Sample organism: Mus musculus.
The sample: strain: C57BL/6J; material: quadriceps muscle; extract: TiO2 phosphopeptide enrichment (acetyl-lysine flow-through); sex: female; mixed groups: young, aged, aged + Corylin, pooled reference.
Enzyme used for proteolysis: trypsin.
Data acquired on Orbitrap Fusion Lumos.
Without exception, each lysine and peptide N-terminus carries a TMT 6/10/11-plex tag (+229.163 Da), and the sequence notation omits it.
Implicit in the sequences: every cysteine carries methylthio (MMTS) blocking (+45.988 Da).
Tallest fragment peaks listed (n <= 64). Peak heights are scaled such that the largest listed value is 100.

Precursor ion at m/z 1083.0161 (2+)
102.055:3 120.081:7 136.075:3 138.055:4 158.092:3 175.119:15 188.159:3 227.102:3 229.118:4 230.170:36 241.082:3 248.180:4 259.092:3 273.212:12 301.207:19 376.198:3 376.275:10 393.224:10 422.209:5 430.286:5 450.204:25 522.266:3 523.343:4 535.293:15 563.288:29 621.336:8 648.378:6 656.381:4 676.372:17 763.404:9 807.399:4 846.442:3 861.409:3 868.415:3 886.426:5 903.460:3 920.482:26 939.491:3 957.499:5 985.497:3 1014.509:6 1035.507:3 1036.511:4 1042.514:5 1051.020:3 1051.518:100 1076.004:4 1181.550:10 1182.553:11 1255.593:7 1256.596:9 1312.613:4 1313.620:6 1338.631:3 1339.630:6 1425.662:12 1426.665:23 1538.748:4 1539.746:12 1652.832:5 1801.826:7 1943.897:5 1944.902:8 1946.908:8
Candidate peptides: {"ACLISM(ox)GYDLGEVEFAR": "99%"}
Modifications: oxidation on M6
Chemical formula: C91[13C]4H150N21[15N]O29S3
Theoretical neutral mass: 2164.0206 Da
Mass error: -1.4 ppm
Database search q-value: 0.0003
Taxon: Mus musculus
Residues the ladder does not order: G7-Y8, G11-E12, F15-A16
Explained peaks:
102.055 imm(E)
120.081 imm(F)
136.075 imm(Y)
158.092 y(1)-NH3
175.119 y(1)
230.170 whole tag
273.212 a(1)
301.207 b(1)
376.198 y(3)-NH3
393.224 y(3)
422.209 a(2)
450.204 b(2)
522.266 y(4)
535.293 a(3)
563.288 b(3)
621.336 y(5)
648.378 a(4)
676.372 b(4)
763.404 b(5)
807.399 y(7)
846.442 b(6)-CH4SO
903.460 y(8)-NH3
920.482 y(8)
1035.507 y(9)
1036.511 y(9) M+1
1051.020 precursor-CH4SO²⁺
1181.550 y(10)-NH3
1182.553 y(10)-NH3 M+1
1255.593 y(11)
1256.596 y(11) M+1
1338.631 y(12)-CH4SO
1425.662 y(13)-CH4SO
1538.748 y(14)-CH4SO